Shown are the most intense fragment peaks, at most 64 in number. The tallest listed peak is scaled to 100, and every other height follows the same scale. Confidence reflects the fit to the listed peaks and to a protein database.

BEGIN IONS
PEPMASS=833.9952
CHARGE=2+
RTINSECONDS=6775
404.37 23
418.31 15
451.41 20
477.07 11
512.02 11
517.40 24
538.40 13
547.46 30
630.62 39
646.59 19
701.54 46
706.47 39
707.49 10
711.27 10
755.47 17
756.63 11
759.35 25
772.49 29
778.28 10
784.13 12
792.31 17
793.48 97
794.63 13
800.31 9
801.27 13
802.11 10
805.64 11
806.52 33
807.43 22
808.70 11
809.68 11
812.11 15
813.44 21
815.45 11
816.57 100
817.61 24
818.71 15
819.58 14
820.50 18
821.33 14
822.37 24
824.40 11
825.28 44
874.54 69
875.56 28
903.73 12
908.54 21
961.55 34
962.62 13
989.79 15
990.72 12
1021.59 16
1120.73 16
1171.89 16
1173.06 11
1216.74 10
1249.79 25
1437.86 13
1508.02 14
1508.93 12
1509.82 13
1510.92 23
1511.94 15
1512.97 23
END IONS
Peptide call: (+304.21)-IEVLDSPASK(+304.21) (secure)
PTMs: a TMTpro tag on the N-terminus and a TMTpro tag on K10; Molecular formula: C62[13C]14H129N13[15N]4O23; Mass error: -2.4 ppm; Share of listed intensity explained: 37%; From protein: NOP protein chaperone 1 (NOPCHAP1, Q8N5I9); Protein's organism: Homo sapiens
Annotation: {"y(5)": 793.48, "b(5)": 874.54, "precursor-H2O^2": 825.28, "y(4)": 706.47, "b(6)": 961.55, "b(2)": 547.46, "b(5) 13C": 875.56, "y(9)": 1249.79, "y(6)": 908.54, "y(1)": 451.41, "y(8)": 1120.73, "y(7)": 1021.59, "b(1)": 418.31, "y(5) 13C": 794.63, "b(6) 13C": 962.62, "y(2)": 538.40, "y(4) 13C": 707.49, "b(9)": 1216.74}

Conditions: Source species: Homo sapiens. Conditions of this sample: strain: HEK293A; material: cells; extract: streptavidin pulldown of biotinylated proteins; multiplexed conditions: Galphaq(Q209L)-TurboID, Galphaq(wild type)-TurboID, TurboID-CaaX control. The sample was digested using trypsin. Acquisition details: instrument Orbitrap Fusion, fragmentation CID. Fragment tolerance: 0.5 m/z.